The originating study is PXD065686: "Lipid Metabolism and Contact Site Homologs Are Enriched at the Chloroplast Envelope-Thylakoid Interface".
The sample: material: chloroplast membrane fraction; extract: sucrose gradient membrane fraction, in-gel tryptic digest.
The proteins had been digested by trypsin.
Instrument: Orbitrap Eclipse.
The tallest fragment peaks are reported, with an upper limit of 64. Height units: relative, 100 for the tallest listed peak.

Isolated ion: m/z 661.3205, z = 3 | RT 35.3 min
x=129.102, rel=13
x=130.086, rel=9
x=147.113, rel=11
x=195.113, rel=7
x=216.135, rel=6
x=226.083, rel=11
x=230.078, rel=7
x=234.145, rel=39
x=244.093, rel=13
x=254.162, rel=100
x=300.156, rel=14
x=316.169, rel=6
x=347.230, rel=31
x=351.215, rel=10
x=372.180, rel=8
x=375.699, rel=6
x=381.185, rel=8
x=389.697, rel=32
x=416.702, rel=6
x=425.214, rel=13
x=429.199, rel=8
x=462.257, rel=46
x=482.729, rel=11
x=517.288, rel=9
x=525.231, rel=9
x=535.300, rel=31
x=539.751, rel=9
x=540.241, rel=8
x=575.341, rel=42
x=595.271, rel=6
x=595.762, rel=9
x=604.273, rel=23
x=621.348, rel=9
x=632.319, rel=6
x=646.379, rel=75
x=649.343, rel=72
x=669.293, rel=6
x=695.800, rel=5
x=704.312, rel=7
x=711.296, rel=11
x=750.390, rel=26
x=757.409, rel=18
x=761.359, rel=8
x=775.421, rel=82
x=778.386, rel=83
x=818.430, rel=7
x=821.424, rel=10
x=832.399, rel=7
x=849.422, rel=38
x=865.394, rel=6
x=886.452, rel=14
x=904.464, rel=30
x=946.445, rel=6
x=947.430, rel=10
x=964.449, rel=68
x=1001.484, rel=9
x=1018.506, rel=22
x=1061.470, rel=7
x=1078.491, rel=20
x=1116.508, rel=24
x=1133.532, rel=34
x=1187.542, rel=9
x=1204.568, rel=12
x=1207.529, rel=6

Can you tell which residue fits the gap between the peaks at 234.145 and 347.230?
Gap 113.085: leucine or isoleucine (L/I), residue mass 113.084.

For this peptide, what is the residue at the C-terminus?
Lysine [K].

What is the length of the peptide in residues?
It has 18 residues.

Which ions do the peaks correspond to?
254.162	b2
778.386	b7
775.421	y7
646.379	y6
649.343	b6
964.449	b9
462.257	y4
575.341	y5
234.145	y2
849.422	b8
1133.532	y10
389.697	b7++
535.300	b5
347.230	y3
904.464	y8
750.390	a7
1116.508	y10-NH3
604.273	b11++
1018.506	y9
1078.491	b10
757.409	y7-H2O
886.452	y8-H2O
300.156	int ALD
425.214	b8++
129.102	y1-H2O
244.093	int NE
1204.568	y11
147.113	y1
482.729	b9++
226.083	int NE-H2O
351.215	b3
947.430	b9-NH3
821.424	a8
517.288	b5-H2O
525.231	int PPSNE
539.751	b10++
595.762	b11-NH3++
1001.484	y9-NH3
130.086	y1-NH3
621.348	a6
1187.542	y11-NH3
761.359	b7-NH3
381.185	b7-NH3++
429.199	int EALD
195.113	int PP
704.312	b13++
230.078	int DN
832.399	b8-NH3
1061.470	b10-NH3
946.445	b9-H2O
632.319	b6-NH3
1207.529	b11
595.271	b11-H2O++
416.702	b8-NH3++
216.135	y2-H2O
316.169	b6-H2O++
695.800	b13-NH3++

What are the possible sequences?
  RPPPSNEADNEEALDLSK (0.99)

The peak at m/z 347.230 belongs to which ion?
m/z 347.230 is due to y3, that is, the last 3 residues (LSK), charge 1+.

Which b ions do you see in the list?
b2, b3, b5, b6, b7, b8, b9, b10, b11 and b13.

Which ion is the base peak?
The ion b2 accounts for m/z 254.162: the first 2 residues (RP), charge 1+.

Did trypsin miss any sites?
None were missed.